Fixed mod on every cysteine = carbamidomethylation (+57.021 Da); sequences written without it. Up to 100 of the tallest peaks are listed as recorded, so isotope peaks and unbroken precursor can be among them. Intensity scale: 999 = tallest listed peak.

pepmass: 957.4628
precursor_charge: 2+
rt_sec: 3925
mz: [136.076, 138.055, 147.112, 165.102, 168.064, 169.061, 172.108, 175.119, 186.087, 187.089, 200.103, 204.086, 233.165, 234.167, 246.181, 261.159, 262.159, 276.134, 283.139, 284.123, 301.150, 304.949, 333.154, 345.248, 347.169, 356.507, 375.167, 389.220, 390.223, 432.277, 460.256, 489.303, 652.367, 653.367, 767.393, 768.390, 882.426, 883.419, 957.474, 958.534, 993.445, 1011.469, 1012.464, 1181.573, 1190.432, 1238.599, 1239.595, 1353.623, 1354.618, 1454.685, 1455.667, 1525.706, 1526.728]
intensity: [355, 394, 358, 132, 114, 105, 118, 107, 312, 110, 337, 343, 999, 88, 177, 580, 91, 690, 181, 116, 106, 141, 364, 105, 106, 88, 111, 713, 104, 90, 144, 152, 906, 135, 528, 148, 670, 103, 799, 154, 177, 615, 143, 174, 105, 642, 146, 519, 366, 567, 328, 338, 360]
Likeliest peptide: IFQATDGGIEN[+0.9840]DYGSVVK 99%
Monoisotopic mass: 1912.9054 Da | Backbone bonds with an ion: 15 of 17 | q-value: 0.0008 | Neutral mass: 1912.911 Da | Order not shown by the fragments: I1-F2, G8-I9
Assignments: 147.112 y1, 246.181 y2, 345.248 y3, 432.277 y4, 489.303 y5, 652.367 y6, 767.393 y7, 882.426 y8, 1011.469 y9, 1181.573 y11, 1238.599 y12, 1353.623 y13, 1454.685 y14, 1525.706 y15, 261.159 b2, 389.220 b3, 460.256 b4, 993.445 y9-H2O, 233.165 a2, 172.108 internal QA-CO, 200.103 internal QA, 276.134 internal FQ, 283.139 internal QAT-H2O, 301.150 internal QAT, 136.076 Imm-Y, 234.167 a2 isotope, 390.223 b3 isotope, 653.367 y6 isotope, 768.390 y7 isotope, 1012.464 y9 isotope, 1239.595 y12 isotope, 1354.618 y13 isotope

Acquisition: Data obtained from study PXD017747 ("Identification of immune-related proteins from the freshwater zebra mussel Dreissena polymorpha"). The sample was prepared from Dreissena polymorpha. The protease here was trypsin. MS instrument: Q Exactive HF.